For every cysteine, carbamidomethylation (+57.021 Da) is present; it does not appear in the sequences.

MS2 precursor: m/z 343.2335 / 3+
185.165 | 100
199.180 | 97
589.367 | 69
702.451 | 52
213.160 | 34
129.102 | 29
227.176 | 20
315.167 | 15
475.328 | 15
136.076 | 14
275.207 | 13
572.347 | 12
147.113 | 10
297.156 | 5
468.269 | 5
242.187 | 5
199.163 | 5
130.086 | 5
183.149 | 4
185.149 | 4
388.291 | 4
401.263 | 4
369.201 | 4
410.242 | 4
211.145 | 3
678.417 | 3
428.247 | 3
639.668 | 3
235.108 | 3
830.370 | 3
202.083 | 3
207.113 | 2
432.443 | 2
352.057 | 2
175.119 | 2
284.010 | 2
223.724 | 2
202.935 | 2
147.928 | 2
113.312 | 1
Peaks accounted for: [(147.11, "y1 +K"), (275.21, "y2 +K"), (388.29, "y3 +L"), (475.33, "y4 +S"), (589.37, "y5 +N"), (702.45, "y6 +L"), (401.26, "y7++ +V"), (227.18, "b2 +LL"), (129.10, "y1-H2O"), (130.09, "y1-NH3"), (199.18, "a2"), (185.17, "LV-CO internal"), (202.08, "NS internal"), (213.16, "LV internal"), (242.19, "LK internal"), (297.16, "LNS-H2O internal"), (315.17, "LNS internal"), (428.25, "LNSL internal")]
Rank 1: LLVLNSLKK
Estimated confidence: 50%
Not ruled out: LIVLNSLKK, probability 50%

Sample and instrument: Taxonomy: Homo sapiens. Proteolysis: trypsin. Ion dissociation was performed by HCD.